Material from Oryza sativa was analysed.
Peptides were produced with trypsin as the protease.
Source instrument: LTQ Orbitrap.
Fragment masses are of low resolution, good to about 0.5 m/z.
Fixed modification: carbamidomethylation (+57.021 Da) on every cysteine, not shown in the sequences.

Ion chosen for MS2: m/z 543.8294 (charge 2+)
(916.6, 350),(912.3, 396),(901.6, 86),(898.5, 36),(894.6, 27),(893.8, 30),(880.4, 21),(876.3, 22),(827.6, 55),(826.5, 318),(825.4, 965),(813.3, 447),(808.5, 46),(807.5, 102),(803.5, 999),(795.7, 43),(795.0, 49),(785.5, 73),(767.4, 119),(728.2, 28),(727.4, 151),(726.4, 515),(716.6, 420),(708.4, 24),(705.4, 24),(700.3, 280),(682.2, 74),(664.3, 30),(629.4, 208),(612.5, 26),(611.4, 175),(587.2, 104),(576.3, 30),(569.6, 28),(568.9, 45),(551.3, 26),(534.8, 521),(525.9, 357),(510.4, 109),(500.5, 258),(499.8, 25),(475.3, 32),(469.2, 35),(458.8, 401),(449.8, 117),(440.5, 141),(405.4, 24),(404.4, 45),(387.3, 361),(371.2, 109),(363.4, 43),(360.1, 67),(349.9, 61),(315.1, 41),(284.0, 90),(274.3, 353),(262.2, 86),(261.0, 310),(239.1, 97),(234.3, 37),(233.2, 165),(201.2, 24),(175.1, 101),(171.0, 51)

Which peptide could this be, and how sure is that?
GLLSSEIIVR
Est. probability: 99%
Could also be: none

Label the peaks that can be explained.
171.0 → b2+
175.1 → y1+
274.3 → y2+
284.0 → b3+
371.2 → b4+
387.3 → y3+
449.8 → y8-H2O++
458.8 → y8++
500.5 → y4+
534.8 → p-H2O++
587.2 → b6+
611.4 → y5-H2O+
629.4 → y5+
700.3 → b7+
716.6 → y6+
803.5 → y7+
813.3 → b8+
894.6 → b9-H2O+
912.3 → b9+
916.6 → y8+